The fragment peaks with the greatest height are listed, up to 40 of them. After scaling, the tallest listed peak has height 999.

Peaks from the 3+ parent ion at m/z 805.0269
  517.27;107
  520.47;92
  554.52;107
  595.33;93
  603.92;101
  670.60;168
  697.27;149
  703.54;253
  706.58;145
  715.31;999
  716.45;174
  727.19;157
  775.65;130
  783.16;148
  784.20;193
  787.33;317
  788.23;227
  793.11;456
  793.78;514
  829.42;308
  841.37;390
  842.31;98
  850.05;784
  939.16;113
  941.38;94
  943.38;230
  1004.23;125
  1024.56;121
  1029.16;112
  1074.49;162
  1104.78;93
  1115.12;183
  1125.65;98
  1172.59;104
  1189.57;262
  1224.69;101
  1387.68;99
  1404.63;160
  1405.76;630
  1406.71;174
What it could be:
- NK[Label:13C(6)15N(2)]GVLDNGSMTVDMNNPTC[Carbamidomethyl]GDR[Label:13C(6)15N(4)] (confidence 99%)
Chemical formula: C81[13C]12H155N25[15N]6O37S3
Monoisotopic mass: 2412.0587 Da
Share of listed intensity explained: 59%
Bond coverage: 12 of 21
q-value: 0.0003
Species: Staphylococcus aureus
Precursor neutral mass: 2412.059 Da
Annotation: 517.27: y(4)+, 520.47: b(5)+, 554.52: b(11)-H2O++, 595.33: y(10)++, 603.92: b(12)-H2O++, 670.60: b(13)++, 697.27: y(6)-H2O+, 715.31: y(6)+, 716.45: y(6)+ M+1, 793.11: b(15)++, 829.42: y(7)+, 841.37: b(16)-NH3++ or b(16)-H2O++, 850.05: b(16)++, 943.38: y(8)+, 1004.23: y(18)++, 1024.56: b(10)+, 1029.16: b(19)++, 1074.49: y(9)+, 1115.12: b(21)++, 1125.65: b(11)+, 1189.57: y(10)+, 1224.69: b(12)+

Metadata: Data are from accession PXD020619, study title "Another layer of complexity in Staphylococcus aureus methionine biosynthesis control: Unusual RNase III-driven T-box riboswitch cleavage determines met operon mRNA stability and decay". Sample origin: Staphylococcus aureus subsp. aureus str. Newman. Peptides were produced with trypsin as the protease. Fragment masses are of low resolution, good to about 0.5 m/z.